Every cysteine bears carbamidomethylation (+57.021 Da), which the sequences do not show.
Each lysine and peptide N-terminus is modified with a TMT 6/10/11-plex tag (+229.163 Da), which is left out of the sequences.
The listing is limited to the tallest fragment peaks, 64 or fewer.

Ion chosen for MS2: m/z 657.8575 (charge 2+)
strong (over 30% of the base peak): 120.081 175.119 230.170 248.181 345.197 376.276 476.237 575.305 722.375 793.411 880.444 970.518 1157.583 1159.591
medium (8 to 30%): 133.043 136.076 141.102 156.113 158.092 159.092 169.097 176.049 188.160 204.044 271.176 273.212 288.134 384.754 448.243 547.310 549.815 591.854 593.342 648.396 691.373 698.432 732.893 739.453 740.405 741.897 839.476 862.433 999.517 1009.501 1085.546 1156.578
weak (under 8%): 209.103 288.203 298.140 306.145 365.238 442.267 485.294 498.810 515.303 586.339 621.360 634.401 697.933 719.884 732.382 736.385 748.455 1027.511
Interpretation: DMVFASFIR 99%
PTMs: only the fixed ones | Molecular formula: C58[13C]4H96N13[15N]O15S | Precursor error: -0.0 ppm | Intensity explained: 53% | Organism: Homo sapiens | Precursor neutral mass: 1313.700 Da | Termini: one end was not made by the enzyme
Fragment matches: 175.119 = y1, 288.203 = y2, 593.342 = y5, 740.405 = y6, 839.476 = y7, 970.518 = y8, 345.197 = b1, 476.237 = b2, 575.305 = b3, 722.375 = b4, 793.411 = b5, 880.444 = b6, 1027.511 = b7, 158.092 = y1-NH3, 271.176 = y2-NH3, 862.433 = b6-H2O, 1009.501 = b7-H2O, 448.243 = a2, 547.310 = a3, 999.517 = a7, 288.134 = internal FAS-H2O, 306.145 = internal FAS, 120.081 = Imm-F, 230.170 = intact tag

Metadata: Derived from Homo sapiens. Recorded for this sample: material: lung tissue; clinical group: never-smoker lung adenocarcinoma without EGFR or ALK alteration; extract: tryptic peptides, high-pH reversed-phase fraction, global proteome; fraction: 20. Digested with trypsin. Fragmentation: HCD; instrument: Q Exactive.